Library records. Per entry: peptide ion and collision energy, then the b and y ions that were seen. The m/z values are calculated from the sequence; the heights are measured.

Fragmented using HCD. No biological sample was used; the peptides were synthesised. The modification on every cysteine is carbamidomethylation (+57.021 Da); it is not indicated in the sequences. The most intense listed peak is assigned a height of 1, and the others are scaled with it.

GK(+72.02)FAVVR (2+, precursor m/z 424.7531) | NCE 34
175.119 / 0.271 (y1)
258.145 / 0.219 (b2)
274.187 / 0.067 (y2)
373.256 / 0.089 (y3)
396.242 / 0.005 (y6++)
405.213 / 0.039 (b3)
444.293 / 0.353 (y4)
476.250 / 0.007 (b4)
591.361 / 1.000 (y5)

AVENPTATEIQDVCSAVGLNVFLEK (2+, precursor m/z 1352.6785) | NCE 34
147.113 / 0.168 (y1)
171.113 / 0.520 (b2)
276.155 / 0.289 (y2)
300.155 / 0.176 (b3)
389.239 / 0.311 (y3)
414.198 / 0.163 (b4)
536.308 / 0.644 (y4)
612.299 / 0.098 (b6)
635.376 / 0.187 (y5)
683.336 / 0.127 (b7)
749.419 / 0.491 (y6)
784.384 / 0.119 (b8)
862.503 / 0.119 (y7)
913.426 / 0.112 (b9)
919.525 / 1.000 (y8)
1018.593 / 0.331 (y9)
1089.630 / 0.183 (y10)
1176.662 / 0.211 (y11)
1336.693 / 0.367 (y12)
1435.761 / 0.160 (y13)
1550.788 / 0.105 (y14)
1678.847 / 0.170 (y15)
1791.931 / 0.107 (y16)

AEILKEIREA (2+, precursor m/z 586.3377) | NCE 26
201.087 / 0.510 (b2)
314.171 / 0.830 (b3)
373.214 / 0.140 (y6++)
375.199 / 0.110 (y3)
427.255 / 0.210 (b4)
429.756 / 0.310 (y7++)
477.293 / 0.170 (b8++)
486.298 / 0.930 (y8++)
488.283 / 0.360 (y4)
541.814 / 0.200 (b9++)
550.819 / 0.410 (y9++)
555.350 / 0.040 (b5)
617.325 / 0.780 (y5)
684.393 / 0.180 (b6)
745.420 / 1.000 (y6)
797.477 / 0.040 (b7)
858.504 / 0.690 (y7)
953.578 / 0.020 (b8)
971.588 / 0.200 (y8)

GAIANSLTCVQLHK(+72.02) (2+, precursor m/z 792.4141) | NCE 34
110.071 / 0.077 (Imm-H)
129.066 / 0.087 (b2)
242.150 / 0.226 (b3)
313.187 / 0.096 (b4)
356.193 / 1.000 (y2)
427.230 / 0.443 (b5)
514.262 / 0.058 (b6)
728.394 / 0.168 (b8)
1157.598 / 0.053 (y9)

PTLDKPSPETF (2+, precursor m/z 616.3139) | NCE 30
166.086 / 0.770 (y1)
199.108 / 1.000 (b2)
267.134 / 0.890 (y2)
312.192 / 0.170 (b3)
427.219 / 0.340 (b4)
483.251 / 0.340 (b9++)
493.229 / 0.350 (y4)
533.774 / 0.770 (b10++)
677.314 / 0.620 (y6)
739.398 / 0.300 (b7)
805.409 / 0.270 (y7)
920.436 / 0.600 (y8)
965.494 / 0.630 (b9)
1033.520 / 0.910 (y9)
1134.568 / 0.950 (y10)

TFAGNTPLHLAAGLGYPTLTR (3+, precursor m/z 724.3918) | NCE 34
175.119 / 0.191 (y1)
249.123 / 0.809 (b2)
276.167 / 0.047 (y2)
294.179 / 0.204 (y5++)
320.160 / 0.115 (b3)
375.711 / 0.033 (y6++)
377.182 / 0.026 (b4)
389.251 / 0.052 (y3)
490.298 / 0.099 (y4)
526.780 / 0.022 (b10++)
587.351 / 0.923 (y5)
592.273 / 0.032 (b6)
685.383 / 0.235 (y13++)
750.414 / 0.174 (y6)
790.451 / 0.161 (y15++)
807.436 / 0.761 (y7)
840.975 / 0.067 (y16++)
920.520 / 0.159 (y8)
926.507 / 0.164 (y18++)
939.468 / 0.040 (b9)
962.026 / 0.598 (y19++)
977.541 / 0.520 (y9)
1035.560 / 0.022 (y20++)
1048.579 / 0.570 (y10)
1052.552 / 0.022 (b10)
1119.616 / 1.000 (y11)
1123.589 / 0.040 (b11)
1194.627 / 0.024 (b12)
1232.700 / 0.593 (y12)
1251.648 / 0.057 (b13)
1364.732 / 0.017 (b14)
1369.759 / 0.297 (y13)
1421.754 / 0.041 (b15)
1482.843 / 0.073 (y14)
1579.896 / 0.170 (y15)

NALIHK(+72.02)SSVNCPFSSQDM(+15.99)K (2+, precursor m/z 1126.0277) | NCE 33
147.113 / 0.067 (y1)
186.087 / 0.357 (b2)
294.148 / 0.438 (y2)
299.171 / 1.000 (b3)
409.175 / 0.144 (y3)
412.255 / 0.155 (b4)
537.234 / 0.069 (y4)
549.314 / 0.409 (b5)
624.266 / 0.178 (y5)
711.298 / 0.210 (y6)
749.430 / 0.442 (b6)
836.462 / 0.153 (b7)
858.366 / 0.054 (y7)
923.495 / 0.095 (b8)
955.419 / 0.293 (y8)
1022.563 / 0.090 (b9)
1136.606 / 0.213 (b10)

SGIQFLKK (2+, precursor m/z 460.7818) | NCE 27
145.061 / 0.150 (b2)
147.113 / 0.360 (y1)
258.145 / 0.230 (b3)
275.208 / 0.290 (y2)
332.213 / 0.070 (y5++)
386.203 / 0.110 (b4)
388.292 / 0.150 (y3)
388.755 / 0.460 (y6++)
417.266 / 0.470 (y7++)
533.272 / 0.170 (b5)
535.360 / 0.540 (y4)
663.419 / 1.000 (y5)
774.451 / 0.030 (b7)
776.503 / 0.220 (y6)
833.524 / 0.110 (y7)